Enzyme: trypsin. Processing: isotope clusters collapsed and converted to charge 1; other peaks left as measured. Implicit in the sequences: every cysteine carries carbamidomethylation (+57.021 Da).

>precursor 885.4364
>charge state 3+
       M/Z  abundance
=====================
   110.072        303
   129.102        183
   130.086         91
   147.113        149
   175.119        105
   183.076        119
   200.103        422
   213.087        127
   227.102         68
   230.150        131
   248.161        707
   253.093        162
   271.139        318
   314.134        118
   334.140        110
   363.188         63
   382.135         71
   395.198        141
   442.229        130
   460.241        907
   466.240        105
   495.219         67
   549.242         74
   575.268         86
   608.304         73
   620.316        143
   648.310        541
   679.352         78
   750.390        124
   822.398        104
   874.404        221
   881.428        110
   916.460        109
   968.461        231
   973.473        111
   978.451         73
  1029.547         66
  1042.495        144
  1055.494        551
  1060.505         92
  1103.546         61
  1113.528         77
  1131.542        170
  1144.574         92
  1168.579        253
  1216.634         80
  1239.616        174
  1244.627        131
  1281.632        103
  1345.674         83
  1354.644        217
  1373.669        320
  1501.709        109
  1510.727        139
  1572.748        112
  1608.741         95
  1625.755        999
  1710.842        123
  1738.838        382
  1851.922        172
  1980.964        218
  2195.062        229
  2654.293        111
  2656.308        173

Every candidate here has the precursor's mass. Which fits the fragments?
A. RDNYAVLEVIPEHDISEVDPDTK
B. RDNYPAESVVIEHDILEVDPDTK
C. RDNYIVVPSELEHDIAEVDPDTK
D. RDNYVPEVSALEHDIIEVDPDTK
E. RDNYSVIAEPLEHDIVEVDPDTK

Option D. Ion matches (b and y): 9 for A, 19 for B, 10 for C, 23 for D and 9 for E.

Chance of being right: 99%
Identified fragments: 1625.755 b(14), 460.241 y(4), 248.161 y(2), 648.310 b(5), 1738.838 b(15), 1373.669 b(12), 110.072 immonium H, 2195.062 b(19), 874.404 b(7), 1980.964 b(17), 129.102 y(1)-H2O, 1851.922 b(16), 1131.542 b(10), 253.093 internal HD, 147.113 y(1), 1042.495 b(9)-H2O, 620.316 a(5), 1510.727 b(13), 1244.627 b(11), 230.150 y(2)-H2O, 442.229 y(4)-H2O, 213.087 internal DP, 1710.842 a(15), 314.134 internal PDT, 2654.293 parent, 973.473 b(8), 916.460 y(8), 1281.632 y(11), 1608.741 b(14)-NH3, 1144.574 y(10), 1060.505 b(9), 130.086 y(1)-NH3, 575.268 y(5), 1345.674 a(12), 1216.634 a(11), 1113.528 b(10)-H2O, 549.242 b(4), 382.135 internal EHD, 227.102 internal PE, 495.219 internal LEHD, 1029.547 y(9), 363.188 y(3), 1103.546 a(10)